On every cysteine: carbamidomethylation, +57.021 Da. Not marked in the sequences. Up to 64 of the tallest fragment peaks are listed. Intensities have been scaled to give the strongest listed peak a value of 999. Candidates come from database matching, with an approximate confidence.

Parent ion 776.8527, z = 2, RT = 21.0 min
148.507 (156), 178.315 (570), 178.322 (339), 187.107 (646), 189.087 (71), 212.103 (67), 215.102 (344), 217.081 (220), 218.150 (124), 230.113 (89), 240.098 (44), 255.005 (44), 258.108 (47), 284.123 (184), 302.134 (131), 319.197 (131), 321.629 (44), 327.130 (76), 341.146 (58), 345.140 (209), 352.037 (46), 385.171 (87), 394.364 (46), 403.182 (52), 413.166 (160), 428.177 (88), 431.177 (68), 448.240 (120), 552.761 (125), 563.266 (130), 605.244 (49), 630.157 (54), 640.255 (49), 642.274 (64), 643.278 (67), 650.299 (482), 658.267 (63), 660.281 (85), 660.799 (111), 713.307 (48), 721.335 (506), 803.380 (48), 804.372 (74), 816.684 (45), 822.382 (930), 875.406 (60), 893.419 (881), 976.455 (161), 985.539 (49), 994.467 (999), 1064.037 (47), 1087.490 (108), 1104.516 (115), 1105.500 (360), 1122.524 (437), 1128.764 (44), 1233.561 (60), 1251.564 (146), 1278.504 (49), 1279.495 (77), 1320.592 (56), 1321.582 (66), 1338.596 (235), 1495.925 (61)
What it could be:
* DVSEQTATASDETAK | firm, 99%
Mods: none
Monoisotopic mass: 1551.6900 Da
Mass error: +0.5 ppm
Share of listed intensity explained: 80%
Bond coverage: 12 of 14
Marked peaks:
* 187.107 = a2
* 189.087 = int(SE-CO)
* 212.103 = int(QT-H2O)
* 215.102 = b2
* 217.081 = int(SE)
* 218.150 = y2
* 230.113 = int(QT)
* 240.098 = int(EQ-H2O)
* 258.108 = int(EQ)
* 284.123 = b3-H2O
* 302.134 = b3
* 319.197 = y3
* 327.130 = int(SEQ-H2O)
* 345.140 = int(SEQ)
* 403.182 = y8-NH3++
* 413.166 = b4-H2O
* 431.177 = b4
* 448.240 = y4
* 552.761 = y11-H2O++
* 563.266 = y5
* 642.274 = b6-H2O
* 650.299 = y6
* 660.281 = b6
* 660.799 = y13-H2O++
* 713.307 = b7-H2O
* 721.335 = y7
* 804.372 = y8-H2O
* 822.382 = y8
* 875.406 = y9-H2O
* 893.419 = y9
* 976.455 = y10-H2O
* 994.467 = y10
* 1104.516 = y11-H2O
* 1105.500 = y11-NH3
* 1122.524 = y11
* 1233.561 = y12-H2O
* 1251.564 = y12
* 1320.592 = y13-H2O
* 1321.582 = y13-NH3
* 1338.596 = y13

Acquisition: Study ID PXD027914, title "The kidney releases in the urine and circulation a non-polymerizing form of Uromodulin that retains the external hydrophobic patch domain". Experimental condition: organism: Homo sapiens; method: Orbitrap Fusion Lumos, trypsin digest, EThcD. The digesting enzyme was trypsin. Fragmentation mode: HCD.